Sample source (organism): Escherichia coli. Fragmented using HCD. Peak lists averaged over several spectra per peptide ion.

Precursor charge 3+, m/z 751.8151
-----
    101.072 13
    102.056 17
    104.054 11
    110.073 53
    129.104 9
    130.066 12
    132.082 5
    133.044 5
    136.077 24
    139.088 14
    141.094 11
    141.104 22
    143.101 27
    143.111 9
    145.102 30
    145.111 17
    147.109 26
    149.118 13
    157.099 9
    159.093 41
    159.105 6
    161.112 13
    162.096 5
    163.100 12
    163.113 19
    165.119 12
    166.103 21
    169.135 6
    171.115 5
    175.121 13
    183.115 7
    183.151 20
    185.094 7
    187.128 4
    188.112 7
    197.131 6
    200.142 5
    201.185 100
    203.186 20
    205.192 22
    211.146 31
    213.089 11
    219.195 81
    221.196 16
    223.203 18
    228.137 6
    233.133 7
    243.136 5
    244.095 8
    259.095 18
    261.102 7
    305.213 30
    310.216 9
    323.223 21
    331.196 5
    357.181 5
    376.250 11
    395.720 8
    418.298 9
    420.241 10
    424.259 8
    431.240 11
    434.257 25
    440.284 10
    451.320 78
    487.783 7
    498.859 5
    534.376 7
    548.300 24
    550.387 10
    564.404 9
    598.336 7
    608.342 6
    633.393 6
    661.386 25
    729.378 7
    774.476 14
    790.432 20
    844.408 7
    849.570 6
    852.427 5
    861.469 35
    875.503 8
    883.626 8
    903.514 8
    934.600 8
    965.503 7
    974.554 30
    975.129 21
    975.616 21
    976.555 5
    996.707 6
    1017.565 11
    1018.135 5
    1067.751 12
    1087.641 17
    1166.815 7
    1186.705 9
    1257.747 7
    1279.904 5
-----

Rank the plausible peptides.
  (itraq8)-ENLEALLVALK(itraq8)K(itraq8) - near certain, 99%

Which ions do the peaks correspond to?
* 451.320 = y1
* 883.626 = y2
* 996.707 = y3
* 498.859 = y3(2+)
* 1067.751 = y4
* 534.376 = y4(2+)
* 1166.815 = y5
* 1279.904 = y6
* 434.257 = b1
* 548.300 = b2
* 661.386 = b3
* 790.432 = b4
* 861.469 = b5
* 974.554 = b6
* 1087.641 = b7
* 1186.705 = b8
* 1257.747 = b9
* 633.393 = a3
* 357.181 = internal NLE
* 102.056 = imm E
* 305.213 = intact tag

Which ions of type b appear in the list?
b1, b2, b3, b4, b5, b6, b7, b8 and b9.

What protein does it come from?
Large ribosomal subunit protein uL1 (rplA, P0A7L0), residues 187 to 198.